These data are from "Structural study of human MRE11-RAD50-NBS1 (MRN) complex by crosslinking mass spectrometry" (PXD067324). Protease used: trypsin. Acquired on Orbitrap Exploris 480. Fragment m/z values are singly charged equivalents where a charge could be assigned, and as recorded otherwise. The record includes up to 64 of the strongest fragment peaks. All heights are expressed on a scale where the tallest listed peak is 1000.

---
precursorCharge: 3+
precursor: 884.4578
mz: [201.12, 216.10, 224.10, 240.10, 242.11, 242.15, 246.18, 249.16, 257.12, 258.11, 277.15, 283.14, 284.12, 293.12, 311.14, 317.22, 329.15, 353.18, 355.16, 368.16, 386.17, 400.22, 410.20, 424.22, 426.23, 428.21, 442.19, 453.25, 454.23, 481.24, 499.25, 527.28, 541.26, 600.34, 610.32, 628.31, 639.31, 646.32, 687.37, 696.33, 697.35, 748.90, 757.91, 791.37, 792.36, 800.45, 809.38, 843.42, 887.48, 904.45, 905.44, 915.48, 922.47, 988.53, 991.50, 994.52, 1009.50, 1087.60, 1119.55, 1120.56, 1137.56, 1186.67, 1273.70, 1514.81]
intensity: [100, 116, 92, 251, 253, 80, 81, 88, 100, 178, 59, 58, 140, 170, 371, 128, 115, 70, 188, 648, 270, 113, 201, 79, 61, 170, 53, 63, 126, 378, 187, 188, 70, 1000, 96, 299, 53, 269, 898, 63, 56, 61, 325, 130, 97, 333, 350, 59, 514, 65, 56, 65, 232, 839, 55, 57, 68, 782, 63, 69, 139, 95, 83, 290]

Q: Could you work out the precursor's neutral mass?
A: From (m/z − 1.00728) × 3 we get 2650.352 Da.

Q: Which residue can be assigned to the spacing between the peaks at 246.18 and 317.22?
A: The spacing of 71.04 matches alanine (A), whose residue mass is 71.04.

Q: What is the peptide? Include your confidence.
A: EQQLFYISQPGSSVVTSLSPGEAVK 99%

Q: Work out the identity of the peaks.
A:
m/z 246.18: y2
m/z 317.22: y3
m/z 600.34: y6
m/z 687.37: y7
m/z 800.45: y8
m/z 887.48: y9
m/z 988.53: y10
m/z 1087.60: y11
m/z 1186.67: y12
m/z 1273.70: y13
m/z 1514.81: y16
m/z 757.91: y16++
m/z 258.11: b2
m/z 386.17: b3
m/z 499.25: b4
m/z 646.32: b5
m/z 809.38: b6
m/z 922.47: b7
m/z 1009.50: b8
m/z 1137.56: b9
m/z 748.90: y16-H2O++
m/z 994.52: y20-H2O++
m/z 240.10: b2-H2O
m/z 368.16: b3-H2O
m/z 481.24: b4-H2O
m/z 628.31: b5-H2O
m/z 791.37: b6-H2O
m/z 792.36: b6-NH3
m/z 904.45: b7-H2O
m/z 905.44: b7-NH3
m/z 1119.55: b9-H2O
m/z 201.12: int IS
m/z 216.10: int SQ
m/z 224.10: int PGS-H2O
m/z 242.11: int PGS
m/z 242.15: int QL
m/z 249.16: int YI-CO
m/z 257.12: int QQ
m/z 277.15: int YI
m/z 283.14: int QPG
m/z 284.12: int PGE
m/z 329.15: int PGSS
m/z 355.16: int PGEA
m/z 424.22: int LFY
m/z 426.23: int ISQP
m/z 428.21: int PGSSV
m/z 454.23: int PGEAV
m/z 527.28: int PGSSVV
m/z 1120.56: b9-H2O isotope

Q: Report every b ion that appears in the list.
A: b2, b3, b4, b5, b6, b7, b8 and b9.

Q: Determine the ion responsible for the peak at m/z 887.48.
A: m/z 887.48 is identified as y9, representing the last 9 residues (SLSPGEAVK), charge 1+.

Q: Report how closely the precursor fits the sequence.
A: With a calculated m/z of 884.4569, the error comes to +1.0 ppm.